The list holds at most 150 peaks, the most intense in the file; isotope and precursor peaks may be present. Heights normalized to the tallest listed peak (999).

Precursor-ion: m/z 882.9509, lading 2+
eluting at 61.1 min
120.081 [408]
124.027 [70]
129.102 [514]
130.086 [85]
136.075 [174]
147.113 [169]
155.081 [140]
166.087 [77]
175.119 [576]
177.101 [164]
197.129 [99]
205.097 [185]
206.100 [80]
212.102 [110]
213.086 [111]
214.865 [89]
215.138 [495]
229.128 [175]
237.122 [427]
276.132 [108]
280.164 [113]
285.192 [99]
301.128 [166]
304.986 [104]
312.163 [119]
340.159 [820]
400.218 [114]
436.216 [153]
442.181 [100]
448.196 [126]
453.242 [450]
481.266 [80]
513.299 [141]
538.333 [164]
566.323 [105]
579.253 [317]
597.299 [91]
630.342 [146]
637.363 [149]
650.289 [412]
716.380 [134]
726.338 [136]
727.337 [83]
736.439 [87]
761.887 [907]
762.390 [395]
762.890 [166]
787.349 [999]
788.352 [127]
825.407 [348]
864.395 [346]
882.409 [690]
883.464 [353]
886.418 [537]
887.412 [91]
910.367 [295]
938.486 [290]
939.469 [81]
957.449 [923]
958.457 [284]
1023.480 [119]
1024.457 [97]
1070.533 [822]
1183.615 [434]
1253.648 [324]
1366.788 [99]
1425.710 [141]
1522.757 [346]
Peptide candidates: {"ELPGGQLLAVHAGSMER": "almost certain"}
PTMs: none | Calculated mass: 1763.8989 Da | Mass error: -6.6 ppm | Intensity explained: 54% | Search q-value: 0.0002 | Protein match: CDK2-associated and cullin domain-containing protein 1 (Cacul1, Q8R0X2) | Location: 59-75 | Species: Mus musculus | Observed mass: 1763.887 Da | Residues the ladder does not order: E1-L2, G4-Q6, G13-E16
Peaks accounted for:
155.081	int. PG
175.119	y1
212.102	int. PGG
215.138	a2
340.159	int. PGGQ
436.216	b5-H2O
453.242	int. PGGQL
566.323	int. PGGQLL
579.253	y5
650.289	y6
761.887	y15^2
762.390	y15^2 13C
762.890	y15^2 13C2
787.349	y7
788.352	y7 13C
886.418	y8
957.449	y9
958.457	y9 13C
1070.533	y10
1183.615	y11
1425.710	y14
1522.757	y15

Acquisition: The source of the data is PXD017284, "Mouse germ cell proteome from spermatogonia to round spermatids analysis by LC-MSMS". The sample material stems from Mus musculus. Experimental condition: material: male germ cells; fraction: fraction 2. Cleavage enzyme: trypsin. The mass spectrometer used was Q Exactive HF, with HCD as the fragmentation method.